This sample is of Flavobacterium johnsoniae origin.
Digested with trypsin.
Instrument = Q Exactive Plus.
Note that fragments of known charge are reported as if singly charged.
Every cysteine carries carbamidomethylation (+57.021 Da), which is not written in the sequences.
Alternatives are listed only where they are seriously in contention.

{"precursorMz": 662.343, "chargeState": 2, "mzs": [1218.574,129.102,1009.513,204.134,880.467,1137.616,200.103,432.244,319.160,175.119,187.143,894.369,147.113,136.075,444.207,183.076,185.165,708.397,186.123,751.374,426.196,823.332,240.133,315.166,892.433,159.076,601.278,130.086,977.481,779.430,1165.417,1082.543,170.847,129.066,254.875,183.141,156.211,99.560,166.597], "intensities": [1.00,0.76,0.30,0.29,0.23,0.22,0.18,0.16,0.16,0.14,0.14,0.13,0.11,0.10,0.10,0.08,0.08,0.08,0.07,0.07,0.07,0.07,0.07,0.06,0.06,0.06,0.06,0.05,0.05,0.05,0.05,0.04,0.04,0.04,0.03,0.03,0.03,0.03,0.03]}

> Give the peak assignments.
129.102 (y1-H2O), 130.086 (y1-NH3), 136.075 (imm(Y)), 147.113 (y1), 159.076 (a2), 186.123 (y2-H2O), 204.134 (y2), 315.166 (b3), 319.160 (y3), 426.196 (b4-H2O), 432.244 (y4), 444.207 (b4), 708.397 (y6), 779.430 (y7), 880.467 (y8), 892.433 (b8), 1009.513 (y9), 1137.616 (y10)

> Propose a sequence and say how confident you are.
* GEKETAYILDGK | 0.99

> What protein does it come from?
Carboxypeptidase Q (BKM63_14680, A0A1J7CJK1), residues 93 to 104 (other genes whose proteins hold it: 1).

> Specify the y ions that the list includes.
y1, y2, y3, y4, y6, y7, y8, y9 and y10.